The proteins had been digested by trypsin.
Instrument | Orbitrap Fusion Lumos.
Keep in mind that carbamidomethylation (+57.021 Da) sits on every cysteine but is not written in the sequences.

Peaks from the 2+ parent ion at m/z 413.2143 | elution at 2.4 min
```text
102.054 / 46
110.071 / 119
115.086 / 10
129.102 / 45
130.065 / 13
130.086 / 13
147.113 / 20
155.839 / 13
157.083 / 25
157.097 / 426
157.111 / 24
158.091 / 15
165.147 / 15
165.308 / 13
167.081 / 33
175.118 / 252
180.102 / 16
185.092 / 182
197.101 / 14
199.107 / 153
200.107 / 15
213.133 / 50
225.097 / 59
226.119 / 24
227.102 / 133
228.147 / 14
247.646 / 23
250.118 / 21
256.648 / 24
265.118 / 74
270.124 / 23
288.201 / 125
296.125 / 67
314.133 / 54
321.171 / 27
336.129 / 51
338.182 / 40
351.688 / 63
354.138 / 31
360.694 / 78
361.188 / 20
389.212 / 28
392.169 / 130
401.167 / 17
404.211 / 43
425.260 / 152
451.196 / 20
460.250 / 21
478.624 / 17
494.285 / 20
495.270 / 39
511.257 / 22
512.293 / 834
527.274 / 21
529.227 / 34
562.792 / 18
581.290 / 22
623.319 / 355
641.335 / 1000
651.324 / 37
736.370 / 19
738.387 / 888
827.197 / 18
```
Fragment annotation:
ion	m/z
imm(E)	102.054
imm(H)	110.071
a2	157.097
y1-NH3	158.091
b2-H2O	167.081
y1	175.118
b2	185.092
internal SH-CO	197.101
internal PE-CO	199.107
internal SH	225.097
internal PE	227.102
y4-H2O++	247.646
y4++	256.648
y2	288.201
b3-H2O	296.125
b3	314.133
y5++	321.171
internal ESH-H2O	336.129
internal SHL	338.182
internal ESH	354.138
y6-H2O++	360.694
b4	401.167
prec-H2O++	404.211
y3	425.260
y4-H2O	494.285
y4-NH3	495.270
y4	512.293
y5-H2O	623.319
y5	641.335
y6	738.387
Suggested sequence: SPESHLR (very high)
Mods: none
Molecular formula: C34H56N12O12
Theoretical neutral mass: 824.4141 Da
Precursor error: -0.0 ppm
Share of listed intensity explained: 85%
Backbone bonds with an ion: 6 of 6
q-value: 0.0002
Observed mass: 824.414 Da
Order not fixed by the main ion series: none